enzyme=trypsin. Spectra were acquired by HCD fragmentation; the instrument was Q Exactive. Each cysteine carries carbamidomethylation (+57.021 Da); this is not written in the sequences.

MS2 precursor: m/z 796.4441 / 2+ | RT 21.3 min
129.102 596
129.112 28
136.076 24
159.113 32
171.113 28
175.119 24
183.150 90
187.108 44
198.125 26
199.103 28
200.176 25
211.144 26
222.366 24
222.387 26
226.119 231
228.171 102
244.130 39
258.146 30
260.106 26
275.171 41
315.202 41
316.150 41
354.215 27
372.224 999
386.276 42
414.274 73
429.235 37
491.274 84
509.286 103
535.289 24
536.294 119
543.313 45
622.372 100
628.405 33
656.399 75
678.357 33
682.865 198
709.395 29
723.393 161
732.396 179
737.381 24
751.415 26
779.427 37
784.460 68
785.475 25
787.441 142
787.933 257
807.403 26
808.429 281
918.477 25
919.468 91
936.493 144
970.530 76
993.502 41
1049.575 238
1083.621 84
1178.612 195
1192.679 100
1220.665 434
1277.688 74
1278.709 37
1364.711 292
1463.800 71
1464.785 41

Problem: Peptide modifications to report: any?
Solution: None.

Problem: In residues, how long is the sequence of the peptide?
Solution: Residues: 14.

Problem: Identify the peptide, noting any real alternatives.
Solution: KVSVELQGELHPQK (confident)

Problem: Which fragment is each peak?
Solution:
129.102: y1-H2O
159.113: int. VS-CO
187.108: int. VS
198.125: int. PQ-CO
200.176: a2
211.144: b2-NH3
226.119: int. PQ
228.171: b2
258.146: y2-NH3
275.171: y2
315.202: b3
316.150: int. SVE
354.215: y3-H2O
372.224: y3
386.276: a4
414.274: b4
429.235: int. SVEL
491.274: y4-H2O
509.286: y4
543.313: b5
622.372: y5
628.405: a6
656.399: b6
682.865: y12²⁺
723.393: b13²⁺
732.396: y13²⁺
751.415: y6
784.460: b7
787.441: precursor-H2O²⁺
787.933: precursor-NH3²⁺
808.429: y7
918.477: y8-H2O
919.468: y8-NH3
936.493: y8
970.530: b9
1049.575: y9
1083.621: b10
1178.612: y10
1192.679: a11
1220.665: b11
1277.688: y11
1364.711: y12
1463.800: y13